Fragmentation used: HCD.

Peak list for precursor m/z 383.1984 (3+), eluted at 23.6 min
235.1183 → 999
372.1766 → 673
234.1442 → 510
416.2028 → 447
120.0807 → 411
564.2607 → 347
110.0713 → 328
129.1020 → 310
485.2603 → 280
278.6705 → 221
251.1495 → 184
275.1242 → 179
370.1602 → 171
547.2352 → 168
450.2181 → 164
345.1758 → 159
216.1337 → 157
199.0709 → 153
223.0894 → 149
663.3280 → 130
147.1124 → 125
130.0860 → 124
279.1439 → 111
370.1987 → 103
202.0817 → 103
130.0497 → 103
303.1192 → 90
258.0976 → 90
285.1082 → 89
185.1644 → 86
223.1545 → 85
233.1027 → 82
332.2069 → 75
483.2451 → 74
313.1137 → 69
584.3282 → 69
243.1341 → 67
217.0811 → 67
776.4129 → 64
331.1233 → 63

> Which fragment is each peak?
147.11: y1 | 234.14: y2 | 450.22: y4 | 564.26: y5 | 663.33: y6 | 776.41: y7 | 235.12: b2 | 372.18: b3 | 485.26: b4 | 243.13: b4^2+ | 584.33: b5 | 129.10: y1-H2O | 130.09: y1-NH3 | 216.13: y2-H2O | 345.18: y3-H2O | 547.24: y5-NH3 | 199.07: internal SE-H2O | 202.08: internal NS | 217.08: internal SE | 223.15: internal HL-CO | 251.15: internal HL | 275.12: internal HH | 313.11: internal NSE-H2O | 331.12: internal NSE | 110.07: H immonium

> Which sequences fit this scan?
PHHLVNSESK
Match confidence: 0.99
Other possibilities: none close

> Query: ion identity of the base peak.
m/z: 235.1183 | Ion: b2 | Description: the first 2 residues (PH), charge 1+

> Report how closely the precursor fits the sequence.
m/z calculated: 383.2000. Resulting error: -4.2 ppm.

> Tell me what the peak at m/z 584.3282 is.
You are looking at b5 at m/z 584.3282, which corresponds to the first 5 residues (PHHLV), charge 1+.